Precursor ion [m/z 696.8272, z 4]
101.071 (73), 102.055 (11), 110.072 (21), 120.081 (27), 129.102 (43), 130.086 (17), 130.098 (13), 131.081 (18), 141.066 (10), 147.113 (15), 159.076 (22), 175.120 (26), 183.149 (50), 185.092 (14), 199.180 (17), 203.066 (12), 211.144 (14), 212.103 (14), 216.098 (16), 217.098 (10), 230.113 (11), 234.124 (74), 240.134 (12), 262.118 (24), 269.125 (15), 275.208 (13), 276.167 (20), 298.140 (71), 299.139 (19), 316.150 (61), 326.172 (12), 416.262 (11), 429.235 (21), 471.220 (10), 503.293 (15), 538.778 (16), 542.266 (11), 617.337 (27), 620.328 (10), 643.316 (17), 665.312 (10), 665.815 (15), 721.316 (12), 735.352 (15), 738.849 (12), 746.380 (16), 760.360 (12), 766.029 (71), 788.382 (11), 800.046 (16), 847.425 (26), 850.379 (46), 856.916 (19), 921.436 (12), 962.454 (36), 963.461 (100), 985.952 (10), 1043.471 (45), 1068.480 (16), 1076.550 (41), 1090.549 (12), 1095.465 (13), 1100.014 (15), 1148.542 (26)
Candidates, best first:
1. ASQTTPIDEEHVEQEKDTENSAAVR (99%)
PTMs: none; Elemental formula: C113H182N34O48; Intensity explained: 42%; Bond coverage: 17 of 24; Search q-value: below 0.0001; Neutral mass: 2783.280 Da; Residues the ladder does not order: A1-S2, Q3-T5, E13-E15, A22-V24
Labelled peaks:
  175.120 y1+
  416.262 y4+
  503.293 y5+
  617.337 y6+
  746.380 y7+
  847.425 y8+
  962.454 y9+
  1090.549 y10+
  738.849 y13++
  788.382 y14++
  856.916 y15++
  921.436 y16++
  985.952 y17++
  1043.471 y18++
  1100.014 y19++
  1148.542 y20++
  766.029 y20+++
  159.076 b2+
  665.815 y12-NH3++
  141.066 b2-H2O+
  269.125 b3-H2O+
  471.220 b5-H2O+
  131.081 a2+
  212.103 internal SAA-H2O
  230.113 internal SAA
  326.172 internal PID
  721.316 internal PIDEEH
  101.071 imm(Q)
  102.055 imm(E)
  110.072 imm(H)

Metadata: Biological source: Drosophila melanogaster. Proteolysis was carried out with trypsin. MS instrument: Q Exactive | fragmentation: HCD.